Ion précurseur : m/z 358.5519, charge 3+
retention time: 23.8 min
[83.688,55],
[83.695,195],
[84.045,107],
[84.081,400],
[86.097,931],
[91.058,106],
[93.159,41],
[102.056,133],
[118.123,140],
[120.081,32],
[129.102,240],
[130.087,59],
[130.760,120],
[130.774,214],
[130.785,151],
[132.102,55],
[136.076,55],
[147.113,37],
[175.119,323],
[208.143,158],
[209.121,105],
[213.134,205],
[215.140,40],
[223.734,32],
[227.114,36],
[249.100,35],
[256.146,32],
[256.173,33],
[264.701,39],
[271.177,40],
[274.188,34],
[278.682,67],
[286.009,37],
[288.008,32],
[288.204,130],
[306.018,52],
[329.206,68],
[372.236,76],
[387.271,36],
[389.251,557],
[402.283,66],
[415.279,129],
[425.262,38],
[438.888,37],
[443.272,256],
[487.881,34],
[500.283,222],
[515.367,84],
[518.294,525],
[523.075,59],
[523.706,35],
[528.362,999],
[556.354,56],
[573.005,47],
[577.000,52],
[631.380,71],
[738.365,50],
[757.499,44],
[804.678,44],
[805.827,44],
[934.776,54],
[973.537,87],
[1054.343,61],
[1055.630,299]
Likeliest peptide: SRKALETLR
Conf.: very strong
Formula: C45H84N16O14 | Calculated mass: 1072.6353 Da | Matched intensity: 62% | Backbone bonds with an ion: 6 of 8 | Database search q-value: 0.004 | Taxon: Homo sapiens
Peak labels:
528.36,a5
86.10,imm. L/I
389.25,y3
518.29,y4
84.08,imm. K-NH3
175.12,y1
443.27,b4
500.28,y4-H2O
213.13,b4-H2O++
102.06,imm. E
288.20,y2
415.28,a4
84.05,imm. E-H2O
372.24,b3
631.38,y5
278.68,b5++
556.35,b5
215.14,internal TL
271.18,y2-NH3
425.26,b4-H2O
227.11,b2-NH3

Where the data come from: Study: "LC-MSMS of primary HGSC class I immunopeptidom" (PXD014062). The sample originates from Homo sapiens. Sample conditions: material: ovarian tumor tissue; clinical group: high-grade serous ovarian carcinoma; extract: MHC class I immunoprecipitated peptides (W6/32). Sample preparation did not include digestion with a protease. The instrument used was Q Exactive HF.